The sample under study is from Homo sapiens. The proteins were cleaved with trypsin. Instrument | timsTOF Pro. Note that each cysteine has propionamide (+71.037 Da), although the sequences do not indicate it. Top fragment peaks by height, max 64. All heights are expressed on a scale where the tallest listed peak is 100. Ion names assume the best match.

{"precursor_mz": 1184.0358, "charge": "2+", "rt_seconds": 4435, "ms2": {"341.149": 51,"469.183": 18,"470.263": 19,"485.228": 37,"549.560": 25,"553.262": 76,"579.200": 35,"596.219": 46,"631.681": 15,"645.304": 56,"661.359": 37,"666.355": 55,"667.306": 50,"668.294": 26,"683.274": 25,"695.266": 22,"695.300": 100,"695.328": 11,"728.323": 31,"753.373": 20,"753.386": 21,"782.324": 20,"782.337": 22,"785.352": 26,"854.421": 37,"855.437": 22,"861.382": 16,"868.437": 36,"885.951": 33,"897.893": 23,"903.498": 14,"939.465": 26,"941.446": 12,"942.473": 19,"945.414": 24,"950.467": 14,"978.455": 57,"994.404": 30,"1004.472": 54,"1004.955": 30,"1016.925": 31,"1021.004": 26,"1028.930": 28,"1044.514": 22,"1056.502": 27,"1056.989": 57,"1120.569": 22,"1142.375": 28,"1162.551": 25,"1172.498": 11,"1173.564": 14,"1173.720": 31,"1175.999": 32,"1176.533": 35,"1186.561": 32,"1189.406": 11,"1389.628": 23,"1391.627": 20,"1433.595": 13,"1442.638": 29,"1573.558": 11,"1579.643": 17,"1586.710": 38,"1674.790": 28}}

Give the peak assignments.
553.26 y4; 666.36 y5; 753.37 y6; 854.42 y7; 941.45 y8; 1173.56 y10; 1389.63 y12; 950.47 y17(2+); 1056.50 y19(2+); 596.22 b6; 695.30 b7; 782.34 b8; 978.46 b10; 579.20 b6-NH3; 861.38 b9-H2O; 1176.53 b12-H2O; 667.31 a7; 341.15 PDQ internal

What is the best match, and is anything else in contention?
(-17.03)-QGSPDQVSPVSEMTSTSLYQDK
Assignment confidence: almost certain
Competing matches: none

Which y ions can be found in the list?
y4, y5, y6, y7, y8, y10, y12, y17 and y19.

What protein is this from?
Microtubule-associated protein 1B (MAP1B, P46821), residues 1436 to 1457.